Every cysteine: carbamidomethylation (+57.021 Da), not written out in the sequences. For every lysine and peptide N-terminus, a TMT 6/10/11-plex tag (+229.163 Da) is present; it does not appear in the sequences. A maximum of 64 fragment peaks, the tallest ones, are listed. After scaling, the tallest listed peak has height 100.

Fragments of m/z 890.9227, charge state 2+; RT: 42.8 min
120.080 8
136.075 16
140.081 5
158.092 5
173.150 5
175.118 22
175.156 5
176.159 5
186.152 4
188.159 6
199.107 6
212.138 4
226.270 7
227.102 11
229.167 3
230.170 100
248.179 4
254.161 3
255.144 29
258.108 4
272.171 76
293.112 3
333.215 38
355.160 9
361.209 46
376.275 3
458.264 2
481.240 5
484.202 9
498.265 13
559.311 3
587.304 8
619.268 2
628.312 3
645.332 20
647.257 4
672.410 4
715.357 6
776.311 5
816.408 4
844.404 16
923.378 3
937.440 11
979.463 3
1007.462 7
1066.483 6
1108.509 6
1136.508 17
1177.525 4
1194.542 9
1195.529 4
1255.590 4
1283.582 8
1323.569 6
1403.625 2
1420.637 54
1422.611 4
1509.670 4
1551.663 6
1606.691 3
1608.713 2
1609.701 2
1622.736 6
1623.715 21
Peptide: MPEQEYEFPEPR
Conf.: very high, 99%
Modifications: only the fixed ones
Formula: C77[13C]4H118N17[15N]O25S
Mass error: -1.8 ppm
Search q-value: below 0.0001
Organism: Homo sapiens
Measured neutral mass: 1779.831 Da
Stretches of unproven order: P9-E10
Labelled peaks: 120.080 = imm. F, 136.075 = imm. Y, 158.092 = y1-NH3, 175.118 = y1, 199.107 = internal-PE-CO, 227.102 = internal-PE, 230.170 = cleaved tag, 254.161 = y2-H2O, 255.144 = y2-NH3, 258.108 = internal-EQ, 272.171 = y2, 293.112 = internal-EY, 333.215 = a1, 355.160 = internal-PEQ, 361.209 = b1, 458.264 = b2, 481.240 = y4-NH3, 484.202 = internal-PEQE, 498.265 = y4, 559.311 = a3, 587.304 = b3, 628.312 = y5-NH3, 645.332 = y5, 715.357 = b4, 776.311 = internal-PEQEYE, 816.408 = a5, 844.404 = b5, 937.440 = y7, 1007.462 = b6, 1066.483 = y8, 1108.509 = a7, 1136.508 = b7, 1177.525 = y9-NH3, 1194.542 = y9, 1255.590 = a8, 1283.582 = b8, 1323.569 = y10, 1420.637 = y11, 1509.670 = b10

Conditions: The biological material was derived from Homo sapiens. Recorded for this sample: strain: SaOS-2; material: osteosarcoma cells; tmt mix: MST4 overexpression and empty vector control, three replicates each. Protein cleavage by trypsin. Measured on Orbitrap Fusion (HCD).